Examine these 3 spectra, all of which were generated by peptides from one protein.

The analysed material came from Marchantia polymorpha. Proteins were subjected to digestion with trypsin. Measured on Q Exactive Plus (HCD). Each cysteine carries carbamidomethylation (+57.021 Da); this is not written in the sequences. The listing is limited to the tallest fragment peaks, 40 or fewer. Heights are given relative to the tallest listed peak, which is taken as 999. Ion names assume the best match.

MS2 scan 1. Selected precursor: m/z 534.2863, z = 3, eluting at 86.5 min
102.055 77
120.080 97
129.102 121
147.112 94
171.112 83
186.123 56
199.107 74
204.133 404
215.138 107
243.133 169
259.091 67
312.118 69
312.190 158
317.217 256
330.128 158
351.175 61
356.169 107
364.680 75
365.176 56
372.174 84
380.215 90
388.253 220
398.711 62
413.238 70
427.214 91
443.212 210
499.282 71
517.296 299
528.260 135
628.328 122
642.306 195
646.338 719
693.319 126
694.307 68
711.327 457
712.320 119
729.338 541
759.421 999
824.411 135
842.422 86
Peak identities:
- 147.112: y1+
- 204.133: y2+
- 317.217: y3+
- 388.253: y4+
- 517.296: y5+
- 646.338: y6+
- 759.421: y7+
- 380.215: y7++
- 199.107: b2+
- 312.190: b3+
- 413.238: b4+
- 528.260: b5+
- 642.306: b6+
- 729.338: b7+
- 842.422: b8+
- 129.102: y1-H2O+
- 186.123: y2-H2O+
- 499.282: y5-H2O+
- 628.328: y6-H2O+
- 711.327: b7-H2O+
- 824.411: b8-H2O+
- 171.112: a2+
- 215.138: internal-LT
- 243.133: internal-IE
- 259.091: internal-EE
- 312.118: internal-EEA-H2O
- 330.128: internal-EEA
- 372.174: internal-IEE
- 427.214: internal-PLTD
- 443.212: internal-IEEA
- 102.055: Imm-E
Proposed peptide: TPLTDNSIIEEALGK
Confidence: 0.95

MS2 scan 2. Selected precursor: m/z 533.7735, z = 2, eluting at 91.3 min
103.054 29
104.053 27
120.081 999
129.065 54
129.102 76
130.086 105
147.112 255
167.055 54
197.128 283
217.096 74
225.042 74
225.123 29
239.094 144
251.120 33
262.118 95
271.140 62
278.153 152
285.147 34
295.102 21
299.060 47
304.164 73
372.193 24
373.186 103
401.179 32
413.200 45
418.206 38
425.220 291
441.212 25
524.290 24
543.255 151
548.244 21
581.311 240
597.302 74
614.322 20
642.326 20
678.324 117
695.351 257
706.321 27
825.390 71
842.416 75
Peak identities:
- 147.112: y1+
- 278.153: y2+
- 425.220: y3+
- 524.290: y4+
- 581.311: y5+
- 695.351: y6+
- 842.416: y7+
- 225.123: b2+
- 372.193: b3+
- 543.255: b5+
- 642.326: b6+
- 129.102: y1-H2O+
- 130.086: y1-NH3+
- 678.324: y6-NH3+
- 825.390: y7-NH3+
- 413.200: y7-NH3++
- 197.128: a2+
- 262.118: internal-FN
- 271.140: internal-NGV
- 304.164: internal-GVF
- 418.206: internal-FNGV
- 104.053: Imm-M
- 120.081: Imm-F
Proposed peptide: (pyro)-QIFNGVFMK
Confidence: 0.99

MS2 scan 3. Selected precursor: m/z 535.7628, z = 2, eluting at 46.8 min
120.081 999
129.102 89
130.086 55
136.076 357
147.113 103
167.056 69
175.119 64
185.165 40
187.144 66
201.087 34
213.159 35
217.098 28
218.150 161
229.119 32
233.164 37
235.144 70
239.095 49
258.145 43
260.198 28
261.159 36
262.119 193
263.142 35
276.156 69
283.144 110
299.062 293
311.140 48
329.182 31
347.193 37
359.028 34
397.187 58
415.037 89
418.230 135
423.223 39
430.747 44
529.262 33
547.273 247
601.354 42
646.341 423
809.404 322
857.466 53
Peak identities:
- 147.113: y1+
- 218.150: y2+
- 347.193: y3+
- 418.230: y4+
- 547.273: y5+
- 646.341: y6+
- 809.404: y7+
- 262.119: b3+
- 129.102: y1-H2O+
- 130.086: y1-NH3+
- 329.182: y3-H2O+
- 529.262: y5-H2O+
- 201.087: internal-EA
- 229.119: internal-VE
- 235.144: internal-YV-CO
- 263.142: internal-YV
- 283.144: internal-FY-CO
- 311.140: internal-FY
- 120.081: Imm-F
- 136.076: Imm-Y
Proposed peptide: GGFYVEAEAK
Confidence: 0.99

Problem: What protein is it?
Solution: Ribosomal protein L30 ferredoxin-like fold domain-containing protein (AXG93_4492s1460, A0A176W789).

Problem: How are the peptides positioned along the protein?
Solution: GGFYVEAEAK (76-85), QIFNGVFMK (113-121), TPLTDNSIIEEALGK (164-178).

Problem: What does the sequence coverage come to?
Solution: In residues: 34 of 245, or 14%.